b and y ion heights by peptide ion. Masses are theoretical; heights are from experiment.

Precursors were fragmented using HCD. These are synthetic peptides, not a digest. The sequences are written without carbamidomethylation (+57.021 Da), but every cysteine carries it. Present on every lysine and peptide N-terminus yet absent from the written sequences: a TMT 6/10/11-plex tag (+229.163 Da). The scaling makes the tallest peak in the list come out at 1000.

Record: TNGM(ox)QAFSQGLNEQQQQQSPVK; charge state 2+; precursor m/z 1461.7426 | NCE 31
376.276[611] [y_1+];
445.261[111] [b_2+];
572.397[1000] [y_3+];
649.318[111] [b_4+];
659.429[667] [y_4+];
777.376[167] [b_5+];
787.488[333] [y_5+];
848.413[222] [b_6+];
915.546[333] [y_6+];
995.482[333] [b_7+];
1043.605[333] [y_7+];
1082.514[111] [b_8+];
1171.663[222] [y_8+];
1210.572[222] [b_9+];
1267.594[56] [b_10+];
1299.722[222] [y_9+];
1380.678[167] [b_11+];
1428.764[167] [y_10+];
1494.721[56] [b_12+];
1542.807[222] [y_11+];
1623.763[56] [b_13+];
1655.891[56] [y_12+];
1712.913[222] [y_13+];
1751.822[56] [b_14+];
1928.004[56] [y_15+]

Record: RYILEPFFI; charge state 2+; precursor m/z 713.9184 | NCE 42
132.102[50] [y_1+];
279.170[200] [y_2+];
386.271[140] [b_1+];
388.255[160] [b_4++];
452.776[540] [b_5++];
501.303[1000] [b_6++];
523.292[20] [y_4+];
549.335[70] [b_2+];
574.837[110] [b_7++];
662.419[130] [b_3+];
775.503[120] [b_4+];
904.545[340] [b_5+];
1001.598[20] [b_6+];
1148.667[70] [b_7+]

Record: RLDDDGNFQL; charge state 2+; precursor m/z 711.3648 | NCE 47
132.102[294] [y_1+];
260.160[33] [y_2+];
386.271[467] [b_1+];
422.722[1000] [b_5++];
451.232[261] [b_6++];
499.355[87] [b_2+];
508.254[413] [b_7++];
581.788[33] [b_8++];
614.382[544] [b_3+];
729.409[435] [b_4+];
844.436[424] [b_5+];
901.458[152] [b_6+];
1015.501[304] [b_7+]

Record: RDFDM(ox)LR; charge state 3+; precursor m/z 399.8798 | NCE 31
175.119[280] [y_1+];
193.639[80] [b_1++];
251.153[460] [b_2++];
288.203[150] [y_2+];
324.687[40] [b_3++];
382.200[1000] [b_4++];
435.238[90] [y_3+];
455.718[120] [b_5++];
501.298[10] [b_2+];
512.260[30] [b_6++];
550.265[70] [y_4+];
697.334[30] [y_5+];
763.394[20] [b_4+]